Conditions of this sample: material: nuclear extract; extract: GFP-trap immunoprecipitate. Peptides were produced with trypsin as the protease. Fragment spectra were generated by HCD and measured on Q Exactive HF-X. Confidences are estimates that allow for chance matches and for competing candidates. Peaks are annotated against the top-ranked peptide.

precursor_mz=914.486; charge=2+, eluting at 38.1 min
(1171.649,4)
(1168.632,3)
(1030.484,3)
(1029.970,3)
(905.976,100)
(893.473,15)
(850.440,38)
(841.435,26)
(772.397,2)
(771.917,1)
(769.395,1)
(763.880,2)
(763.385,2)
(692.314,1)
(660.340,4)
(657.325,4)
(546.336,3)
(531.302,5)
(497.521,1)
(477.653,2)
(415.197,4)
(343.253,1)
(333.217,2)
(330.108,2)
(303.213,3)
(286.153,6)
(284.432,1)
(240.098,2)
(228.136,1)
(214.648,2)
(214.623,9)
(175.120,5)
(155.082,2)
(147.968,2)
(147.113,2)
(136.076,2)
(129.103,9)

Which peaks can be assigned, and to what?
147.113  y1+ +K
303.213  y2+ +R
531.302  y4+ +NN
660.340  y5+ +E
1171.649  y9+
771.917  y12++ +ELE
286.153  b2+ +RE
415.197  b3+ +E
657.325  b5+ +LE
1168.632  b9+
763.385  b12++ +ENN
841.435  b13++ +R
129.103  y1-H2O+
905.976  precursor-NH3++
763.880  b12++ 13C

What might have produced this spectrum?
REELERILEENNRK - 0.99